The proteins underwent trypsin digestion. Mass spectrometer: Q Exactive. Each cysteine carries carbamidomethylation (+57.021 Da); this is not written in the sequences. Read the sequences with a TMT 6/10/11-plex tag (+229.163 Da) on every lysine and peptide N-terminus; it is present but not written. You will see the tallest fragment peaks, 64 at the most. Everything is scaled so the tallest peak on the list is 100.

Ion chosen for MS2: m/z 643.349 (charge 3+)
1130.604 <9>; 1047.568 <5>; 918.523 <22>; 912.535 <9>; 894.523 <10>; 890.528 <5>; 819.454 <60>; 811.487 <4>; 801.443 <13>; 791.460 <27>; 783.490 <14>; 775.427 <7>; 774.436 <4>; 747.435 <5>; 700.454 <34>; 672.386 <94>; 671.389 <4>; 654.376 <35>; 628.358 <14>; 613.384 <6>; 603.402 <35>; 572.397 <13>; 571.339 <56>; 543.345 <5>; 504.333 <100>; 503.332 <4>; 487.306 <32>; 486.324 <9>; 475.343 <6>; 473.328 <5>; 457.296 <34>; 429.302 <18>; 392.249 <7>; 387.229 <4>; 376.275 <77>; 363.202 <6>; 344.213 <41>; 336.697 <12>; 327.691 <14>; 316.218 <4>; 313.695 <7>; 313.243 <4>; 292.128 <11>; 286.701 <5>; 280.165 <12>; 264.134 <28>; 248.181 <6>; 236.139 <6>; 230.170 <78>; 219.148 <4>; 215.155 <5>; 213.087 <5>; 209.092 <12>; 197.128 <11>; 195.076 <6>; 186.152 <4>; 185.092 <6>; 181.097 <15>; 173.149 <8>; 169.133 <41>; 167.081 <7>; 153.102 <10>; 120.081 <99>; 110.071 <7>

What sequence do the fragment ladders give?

The precursor appears at m/z 643.349 with charge 3+; its neutral mass is 1927.025 Da.

y series, C-terminal end first, starting from the mass of water plus a proton (19.018):
y1 376.275: +357.257 = K(+229.16)
y2 504.333: +128.058 = Q
y3 603.402: +99.069 = V
y4 700.454: +97.052 = P
Step from the last y ion to MH+: 1227.58 = an unassigned stretch

b ladder (N-terminus first), start = proton (1.007):
b1 344.213: +343.206 = N with the terminal +229.16
b2 457.296: +113.083 = L/I
b3 571.339: +114.043 = N
b4 672.386: +101.047 = T
b5 819.454: +147.068 = F
b6 918.523: +99.069 = V
b7 1047.568: +129.045 = E

The complement of y 700.454 lies 181.02 from b 1047.568: T(+79.97)

Match: NINTFVET[+79.9663]PVQK, calculated mass 1927.022 Da. The steps do not tell L from I, so the letters chosen there are not shown by the ladders.

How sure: 99%
Assigned peaks:
120.081 → Imm-F
169.133 → int PV-CO
197.128 → int PV
230.170 → whole tag
316.218 → a1
344.213 → b1
376.275 → y1
392.249 → y5-H3PO4 2+
429.302 → a2
457.296 → b2
486.324 → y2-H2O
487.306 → y2-NH3
504.333 → y2
543.345 → a3
571.339 → b3
603.402 → y3
654.376 → b4-H2O
672.386 → b4
700.454 → y4
783.490 → y5-H3PO4
791.460 → a5
801.443 → b5-H2O
819.454 → b5
890.528 → a6
912.535 → y6-H3PO4
918.523 → b6
1047.568 → b7
1130.604 → b8-H3PO4